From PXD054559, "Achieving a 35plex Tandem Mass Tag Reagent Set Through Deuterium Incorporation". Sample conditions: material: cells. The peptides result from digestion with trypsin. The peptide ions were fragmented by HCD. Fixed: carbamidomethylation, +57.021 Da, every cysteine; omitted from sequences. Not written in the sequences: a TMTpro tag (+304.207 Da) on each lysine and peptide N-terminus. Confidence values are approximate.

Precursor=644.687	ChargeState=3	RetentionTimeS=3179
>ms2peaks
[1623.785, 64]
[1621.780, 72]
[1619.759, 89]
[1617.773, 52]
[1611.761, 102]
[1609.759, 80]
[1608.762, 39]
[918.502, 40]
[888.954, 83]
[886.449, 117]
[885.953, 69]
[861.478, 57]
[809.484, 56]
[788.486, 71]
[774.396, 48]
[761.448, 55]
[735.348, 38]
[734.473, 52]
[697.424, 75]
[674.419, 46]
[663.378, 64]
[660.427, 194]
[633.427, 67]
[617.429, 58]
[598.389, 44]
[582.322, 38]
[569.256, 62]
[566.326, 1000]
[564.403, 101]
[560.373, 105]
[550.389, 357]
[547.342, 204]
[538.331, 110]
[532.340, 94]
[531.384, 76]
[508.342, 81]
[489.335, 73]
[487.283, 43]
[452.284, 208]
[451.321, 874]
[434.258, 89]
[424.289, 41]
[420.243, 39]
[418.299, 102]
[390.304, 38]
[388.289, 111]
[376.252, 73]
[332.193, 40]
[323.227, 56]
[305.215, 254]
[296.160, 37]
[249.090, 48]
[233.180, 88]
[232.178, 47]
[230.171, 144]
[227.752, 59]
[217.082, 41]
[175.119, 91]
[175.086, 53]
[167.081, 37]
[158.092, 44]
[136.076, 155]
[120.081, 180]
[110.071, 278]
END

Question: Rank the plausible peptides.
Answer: FNPPTGTDTM[+15.9949]VK 0.99

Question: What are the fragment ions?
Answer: 451.321 = y(1)+, 550.389 = y(2)+, 697.424 = y(3)+, 452.284 = b(1)+, 566.326 = b(2)+, 663.378 = b(3)+, 861.478 = b(5)+, 918.502 = b(6)+, 633.427 = y(3)-CH4SO+, 734.473 = y(4)-CH4SO+, 424.289 = a(1)+, 538.331 = a(2)+, 217.082 = internal TD, 249.090 = internal TM[+15.9949], 296.160 = internal PPT, 569.256 = internal PPTGTD, 120.081 = Imm-F, 305.215 = tag ion

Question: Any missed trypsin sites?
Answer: No.